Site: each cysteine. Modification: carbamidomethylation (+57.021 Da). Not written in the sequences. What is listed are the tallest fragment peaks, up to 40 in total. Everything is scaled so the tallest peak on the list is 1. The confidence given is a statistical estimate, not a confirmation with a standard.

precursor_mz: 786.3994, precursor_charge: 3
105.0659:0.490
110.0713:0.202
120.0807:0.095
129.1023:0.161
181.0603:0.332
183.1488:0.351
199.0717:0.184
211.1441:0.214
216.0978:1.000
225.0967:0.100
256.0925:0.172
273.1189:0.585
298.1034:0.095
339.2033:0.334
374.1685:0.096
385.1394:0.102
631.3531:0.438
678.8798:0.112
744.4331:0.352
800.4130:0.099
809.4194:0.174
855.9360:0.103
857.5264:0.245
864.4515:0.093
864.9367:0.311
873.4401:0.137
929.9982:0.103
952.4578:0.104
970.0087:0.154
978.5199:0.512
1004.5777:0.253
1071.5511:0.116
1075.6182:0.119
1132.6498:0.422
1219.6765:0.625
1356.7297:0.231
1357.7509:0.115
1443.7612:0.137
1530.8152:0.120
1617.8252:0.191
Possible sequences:
1. SQGEPLQSSSHSGAFLLAQREK, secure
PTMs: none
Molecular formula: C100H161N31O35
Matched intensity: 86%
Cleavages seen: 16 of 21
Order not fixed by the main ion series: S1-Q2, A18-K22
Ions assigned:
| m/z | ion |
|---|---|
| 110.0713 | H immonium |
| 120.0807 | F immonium |
| 129.1023 | y1-H2O |
| 183.1488 | int PL-CO |
| 199.0717 | b2-NH3 |
| 211.1441 | int PL |
| 216.0978 | b2 |
| 225.0967 | int SH |
| 256.0925 | b3-NH3 |
| 273.1189 | b3 |
| 339.2033 | int PLQ |
| 385.1394 | b4-NH3 |
| 631.3531 | y5 |
| 678.8798 | y12++ |
| 744.4331 | y6 |
| 800.4130 | y15-H2O++ |
| 809.4194 | y15++ |
| 857.5264 | y7 |
| 864.4515 | y16-H2O++ |
| 864.9367 | y16-NH3++ |
| 873.4401 | y16++ |
| 929.9982 | y17++ |
| 970.0087 | y18-NH3++ |
| 978.5199 | y18++ |
| 1004.5777 | y8 |
| 1071.5511 | y20++ |
| 1075.6182 | y9 |
| 1132.6498 | y10 |
| 1219.6765 | y11 |
| 1356.7297 | y12 |
| 1443.7612 | y13 |
| 1530.8152 | y14 |
| 1617.8252 | y15 |

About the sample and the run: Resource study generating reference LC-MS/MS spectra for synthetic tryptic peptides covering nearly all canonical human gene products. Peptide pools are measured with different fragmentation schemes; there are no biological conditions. Sample conditions: run type: standard. Fragment ions were generated by HCD. No biological sample was used; the peptides were synthesised.